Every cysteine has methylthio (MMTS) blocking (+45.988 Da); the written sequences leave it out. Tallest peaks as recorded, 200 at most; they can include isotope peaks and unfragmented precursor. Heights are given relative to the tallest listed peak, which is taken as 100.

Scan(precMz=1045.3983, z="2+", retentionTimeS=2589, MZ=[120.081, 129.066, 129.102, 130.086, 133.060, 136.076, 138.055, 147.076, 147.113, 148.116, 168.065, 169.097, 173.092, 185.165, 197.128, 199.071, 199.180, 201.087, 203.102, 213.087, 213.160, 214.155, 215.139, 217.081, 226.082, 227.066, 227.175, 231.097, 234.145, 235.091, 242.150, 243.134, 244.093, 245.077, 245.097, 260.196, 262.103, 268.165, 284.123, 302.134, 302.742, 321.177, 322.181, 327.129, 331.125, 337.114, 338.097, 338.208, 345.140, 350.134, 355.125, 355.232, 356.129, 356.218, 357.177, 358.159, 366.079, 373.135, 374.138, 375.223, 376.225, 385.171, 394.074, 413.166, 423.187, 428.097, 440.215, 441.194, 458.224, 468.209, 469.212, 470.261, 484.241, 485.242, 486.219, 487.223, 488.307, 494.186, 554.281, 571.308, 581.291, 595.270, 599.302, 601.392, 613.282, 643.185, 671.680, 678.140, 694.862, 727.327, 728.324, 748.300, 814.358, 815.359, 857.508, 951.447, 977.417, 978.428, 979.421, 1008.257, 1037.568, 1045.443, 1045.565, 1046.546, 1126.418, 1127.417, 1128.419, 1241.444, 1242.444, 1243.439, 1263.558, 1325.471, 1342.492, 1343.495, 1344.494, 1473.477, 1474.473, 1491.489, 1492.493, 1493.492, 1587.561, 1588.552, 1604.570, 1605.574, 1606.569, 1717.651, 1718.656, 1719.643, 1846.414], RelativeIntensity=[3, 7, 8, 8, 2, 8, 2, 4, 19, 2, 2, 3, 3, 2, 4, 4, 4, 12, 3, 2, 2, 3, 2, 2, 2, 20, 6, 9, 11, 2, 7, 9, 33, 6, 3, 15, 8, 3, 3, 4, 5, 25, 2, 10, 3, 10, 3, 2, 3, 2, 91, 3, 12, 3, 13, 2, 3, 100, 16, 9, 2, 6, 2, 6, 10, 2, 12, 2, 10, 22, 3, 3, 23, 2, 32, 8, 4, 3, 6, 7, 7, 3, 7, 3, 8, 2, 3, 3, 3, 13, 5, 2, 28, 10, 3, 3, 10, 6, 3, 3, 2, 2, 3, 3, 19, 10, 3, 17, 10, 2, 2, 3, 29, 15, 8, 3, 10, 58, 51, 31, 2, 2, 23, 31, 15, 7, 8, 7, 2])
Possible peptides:
1. EDQLLCTDCYSNEYSSK (firm, 99%)
Formula: C84H128N20O34S4 | Explained intensity: 79% | Bond coverage: 15 of 16 | Protein: Four and a half LIM domains protein 2 (FHL2, Q14192) | Organism: Homo sapiens
Peak labels:
- y1-H2O, 129.10
- y1-NH3, 130.09
- imm. Y, 136.08
- y1, 147.11
- y1 iso1, 148.12
- internal LL-CO, 199.18
- internal QL-CO, 214.16
- a2, 217.08
- b2-H2O, 227.07
- internal LL, 227.18
- y2, 234.15
- internal QL, 242.15
- internal DQ, 244.09
- b2, 245.08
- internal DQ iso1, 245.10
- y3, 321.18
- y3 iso1, 322.18
- internal SNE, 331.13
- a3, 345.14
- b3-H2O, 355.13
- internal QLL, 355.23
- b3-H2O iso1, 356.13
- internal DQL, 357.18
- internal CTD, 366.08
- b3, 373.14
- b3 iso1, 374.14
- internal DCY, 428.10
- a4, 458.22
- b4-H2O, 468.21
- b4-H2O iso1, 469.21
- internal DQLL, 470.26
- y4, 484.24
- y4 iso1, 485.24
- b4, 486.22
- b4 iso1, 487.22
- internal YSNE, 494.19
- a5, 571.31
- b5-H2O, 581.29
- y5-H2O, 595.27
- b5, 599.30
- y5, 613.28
- y6, 727.33
- y6 iso1, 728.32
- b6, 748.30
- y7, 814.36
- y7 iso1, 815.36
- y8, 977.42
- y8 iso1, 978.43
- y9, 1126.42
- y9 iso1, 1127.42
- y9 iso2, 1128.42
- y10, 1241.44
- y10 iso1, 1242.44
- y10 iso2, 1243.44
- y11-NH3, 1325.47
- y11, 1342.49
- y11 iso1, 1343.50
- y11 iso2, 1344.49
- y12-H2O, 1473.48
- y12-NH3, 1474.47
- y12, 1491.49
- y12 iso1, 1492.49
- y12 iso2, 1493.49
- y13, 1604.57
- y13 iso1, 1605.57
- y13 iso2, 1606.57
- y14, 1717.65
- y14 iso1, 1718.66

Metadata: Organisms in this study: Caenorhabditis elegans and Homo sapiens. Sample details: strain: HEK293; material: cells; genotype: HA::AdipoR2 stable expression; extract: anti-HA immunoprecipitate; method: Q Exactive HF, HCD. Digestion enzyme: trypsin. Fragmentation | HCD.